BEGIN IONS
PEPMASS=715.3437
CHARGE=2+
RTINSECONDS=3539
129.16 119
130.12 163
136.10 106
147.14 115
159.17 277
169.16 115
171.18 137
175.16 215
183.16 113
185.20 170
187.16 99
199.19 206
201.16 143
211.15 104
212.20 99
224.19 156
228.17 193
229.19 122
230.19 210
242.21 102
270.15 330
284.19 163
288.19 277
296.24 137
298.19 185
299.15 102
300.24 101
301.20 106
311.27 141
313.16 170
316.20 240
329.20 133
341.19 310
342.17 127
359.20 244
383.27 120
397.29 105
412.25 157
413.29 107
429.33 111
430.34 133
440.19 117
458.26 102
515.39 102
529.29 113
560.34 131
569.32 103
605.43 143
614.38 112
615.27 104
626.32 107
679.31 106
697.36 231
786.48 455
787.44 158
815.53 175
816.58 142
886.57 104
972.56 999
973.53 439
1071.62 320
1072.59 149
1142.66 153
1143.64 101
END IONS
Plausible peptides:
* ESAAVWATYFER (prob. 98%)
Modified residues: none | Mass error: +3.8 ppm | Share of listed intensity explained: 49% | Bonds covered: 6 of 11 | Protein match: Uncharacterized protein (Tb07.13M20.300, Q57YB5) | Order taken from the database: E1-A3, A7-T8, Y9-E11
What each peak is: 136.10 (immonium Y) | 159.17 (immonium W) | 175.16 (y(1)) | 199.19 (b(2)-18) | 270.15 (b(3)-18) | 288.19 (b(3)) | 341.19 (b(4)-18) | 359.20 (b(4)) | 430.34 (a(5)) | 458.26 (b(5)) | 614.38 (y(4)) | 626.32 (b(6)-18) | 697.36 (b(7)-18 or y(5)-18) | 786.48 (y(6)) | 787.44 (y(6)+i) | 972.56 (y(7)) | 973.53 (y(7)+i) | 1071.62 (y(8)) | 1072.59 (y(8)+i) | 1142.66 (y(9)) | 1143.64 (y(9)+i)

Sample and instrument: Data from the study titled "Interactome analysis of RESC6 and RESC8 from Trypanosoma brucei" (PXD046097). Derived from Trypanosoma brucei. Recorded for this sample: strain: procyclic form 29-13; material: mitochondrial extract; extract: streptavidin pulldown of biotinylated proteins; genotype: RESC8-TurboID, RESC14 RNAi. Enzymatic digestion was performed using trypsin. Spectra were acquired by HCD fragmentation; the instrument was Orbitrap Fusion Lumos. Fragment tolerance: 0.5 m/z.